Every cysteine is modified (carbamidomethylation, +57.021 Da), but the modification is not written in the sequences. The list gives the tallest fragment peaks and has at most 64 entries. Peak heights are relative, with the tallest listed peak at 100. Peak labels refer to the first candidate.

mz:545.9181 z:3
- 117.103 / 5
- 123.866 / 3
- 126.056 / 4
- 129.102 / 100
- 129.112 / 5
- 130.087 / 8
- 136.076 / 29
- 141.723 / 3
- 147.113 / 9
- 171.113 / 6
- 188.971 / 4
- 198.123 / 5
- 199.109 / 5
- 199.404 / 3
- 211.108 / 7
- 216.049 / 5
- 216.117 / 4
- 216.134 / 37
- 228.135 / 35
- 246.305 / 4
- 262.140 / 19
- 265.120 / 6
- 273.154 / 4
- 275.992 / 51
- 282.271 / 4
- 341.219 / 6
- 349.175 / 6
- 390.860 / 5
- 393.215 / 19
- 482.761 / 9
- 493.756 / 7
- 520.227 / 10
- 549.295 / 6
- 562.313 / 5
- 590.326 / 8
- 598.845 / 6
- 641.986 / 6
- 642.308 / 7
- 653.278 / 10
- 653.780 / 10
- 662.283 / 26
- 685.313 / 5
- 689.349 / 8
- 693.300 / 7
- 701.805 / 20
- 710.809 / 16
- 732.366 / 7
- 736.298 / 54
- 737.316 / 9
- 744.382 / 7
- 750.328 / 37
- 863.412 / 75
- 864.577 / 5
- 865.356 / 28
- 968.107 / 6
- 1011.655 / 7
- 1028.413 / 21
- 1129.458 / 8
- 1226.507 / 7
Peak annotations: 147.113 y1, 262.140 y2, 520.227 y4, 736.298 y6, 865.356 y7, 1028.413 y8, 1129.458 y9, 1226.507 y10, 662.283 y11++, 710.809 y12++, 216.134 b2, 129.102 y1-H2O, 130.087 y1-NH3, 653.278 y11-H2O++, 653.780 y11-NH3++, 701.805 y12-H2O++, 198.123 b2-H2O, 199.109 b2-NH3, 393.215 b4-NH3, 590.326 b6-H2O, 265.120 internal TY, 136.076 immonium Y
Candidates:
- SKPPPTYESEEEDK | confident, 99%
Chemical formula: C70H106N16O29
Monoisotopic mass: 1634.7312 Da
Precursor error: +0.8 ppm
Source protein: Bromodomain-containing protein 4 (BRD4, O60885)
Species: Homo sapiens

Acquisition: The biological source of the sample is Homo sapiens. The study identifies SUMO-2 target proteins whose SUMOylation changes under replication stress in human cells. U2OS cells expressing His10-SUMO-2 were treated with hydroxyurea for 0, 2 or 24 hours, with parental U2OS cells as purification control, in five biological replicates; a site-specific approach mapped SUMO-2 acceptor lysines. The sample: strain: U2OS; treatment: hydroxyurea; time: 24 h; extract: His10-SUMO-2 conjugate purification (denaturing). Digested with trypsin. Fragmentation was done with HCD.